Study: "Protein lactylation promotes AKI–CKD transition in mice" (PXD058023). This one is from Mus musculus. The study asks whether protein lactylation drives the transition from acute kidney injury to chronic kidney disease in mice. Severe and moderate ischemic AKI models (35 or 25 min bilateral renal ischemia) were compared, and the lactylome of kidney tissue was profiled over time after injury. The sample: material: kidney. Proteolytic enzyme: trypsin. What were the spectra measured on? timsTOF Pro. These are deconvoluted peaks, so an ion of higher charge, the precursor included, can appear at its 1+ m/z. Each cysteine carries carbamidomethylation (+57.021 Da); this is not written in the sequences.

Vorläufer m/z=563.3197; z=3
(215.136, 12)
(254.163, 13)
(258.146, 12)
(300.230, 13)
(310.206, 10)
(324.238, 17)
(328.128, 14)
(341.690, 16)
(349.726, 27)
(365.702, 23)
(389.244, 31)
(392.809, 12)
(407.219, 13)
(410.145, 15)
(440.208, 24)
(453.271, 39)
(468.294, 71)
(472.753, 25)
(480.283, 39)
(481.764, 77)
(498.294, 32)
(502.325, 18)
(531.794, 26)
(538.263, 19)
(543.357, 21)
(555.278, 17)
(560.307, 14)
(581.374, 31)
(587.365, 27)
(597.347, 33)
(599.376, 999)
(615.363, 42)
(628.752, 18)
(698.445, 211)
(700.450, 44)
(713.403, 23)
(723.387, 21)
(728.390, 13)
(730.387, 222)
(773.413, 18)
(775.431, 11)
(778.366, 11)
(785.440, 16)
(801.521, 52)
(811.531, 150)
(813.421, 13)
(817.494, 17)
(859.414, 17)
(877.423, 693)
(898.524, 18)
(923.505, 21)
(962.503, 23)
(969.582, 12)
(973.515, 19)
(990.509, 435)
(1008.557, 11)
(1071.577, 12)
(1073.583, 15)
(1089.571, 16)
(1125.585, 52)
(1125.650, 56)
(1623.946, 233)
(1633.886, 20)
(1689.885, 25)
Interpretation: RPK(hib)FDM(ox)IVPILEK
Confidence: probable
Modifications: hydroxyisobutyrylation on K3 and oxidation on M6 | Elemental formula: C78H130N18O21S | Precursor mass error: -0.4 ppm | Cleavages seen: 9 of 12 | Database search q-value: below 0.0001 | Protein's organism: Mus musculus
Identified fragments: y3+ +LEK 389.244; y4+ +I 502.325; y5+ +P 599.376; y6+ +V 698.445; y6++ 349.726; y7+ +I 811.531; y9+ +DM(ox) 1073.583; b2+ +RP 254.163; b3+ +K(hib) 468.294; b4+ +F 615.363; b5+ +D 730.387; b5++ 365.702; b6+ +M(ox) 877.423; b7+ +I 990.509; b8+ +V 1089.571; y2-H2O+ 258.146; y5-H2O+ 581.374; b4-H2O+ 597.347; b6-CH4SO+ 813.421; b6-H2O+ 859.414; b8-H2O+ 1071.577; a4+ 587.365; int PILE 453.271